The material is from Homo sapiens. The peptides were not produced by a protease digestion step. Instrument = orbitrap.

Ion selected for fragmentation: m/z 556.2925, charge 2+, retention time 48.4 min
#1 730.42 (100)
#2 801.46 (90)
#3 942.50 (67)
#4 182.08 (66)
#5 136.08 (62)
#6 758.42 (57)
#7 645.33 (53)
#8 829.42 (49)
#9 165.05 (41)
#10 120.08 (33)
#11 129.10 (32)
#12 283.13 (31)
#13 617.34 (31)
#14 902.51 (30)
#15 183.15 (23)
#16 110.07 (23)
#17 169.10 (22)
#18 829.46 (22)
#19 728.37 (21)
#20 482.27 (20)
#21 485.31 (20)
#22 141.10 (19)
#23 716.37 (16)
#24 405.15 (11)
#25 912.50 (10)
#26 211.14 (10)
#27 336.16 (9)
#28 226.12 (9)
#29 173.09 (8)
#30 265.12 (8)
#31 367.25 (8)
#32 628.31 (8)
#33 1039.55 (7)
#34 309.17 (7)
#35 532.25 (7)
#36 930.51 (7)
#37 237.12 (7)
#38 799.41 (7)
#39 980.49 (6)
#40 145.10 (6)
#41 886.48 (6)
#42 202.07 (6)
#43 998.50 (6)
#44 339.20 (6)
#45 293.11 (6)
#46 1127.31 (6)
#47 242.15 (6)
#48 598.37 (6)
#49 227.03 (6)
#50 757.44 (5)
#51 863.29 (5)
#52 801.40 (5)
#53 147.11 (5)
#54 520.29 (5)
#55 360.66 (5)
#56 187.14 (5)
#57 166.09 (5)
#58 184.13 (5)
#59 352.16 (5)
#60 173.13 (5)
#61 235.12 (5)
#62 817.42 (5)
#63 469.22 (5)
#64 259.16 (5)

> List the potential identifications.
LPRDYLATY (confidence 99%)

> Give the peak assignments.
730.42 [a6] | 801.46 [a7] | 182.08 [y1] | 136.08 [imm(Y)] | 758.42 [b6] | 645.33 [b5] | 283.13 [y2] | 617.34 [a5] | 902.51 [a8] | 183.15 [a2] | 829.46 [b7] | 482.27 [b4] | 716.37 [PRDYLA internal] | 912.50 [b8-H2O] | 211.14 [b2] | 336.16 [y3-H2O] | 265.12 [y2-H2O] | 367.25 [b3] | 628.31 [b5-NH3] | 532.25 [PRDY internal] | 930.51 [b8] | 980.49 [y8-H2O] | 998.50 [y8]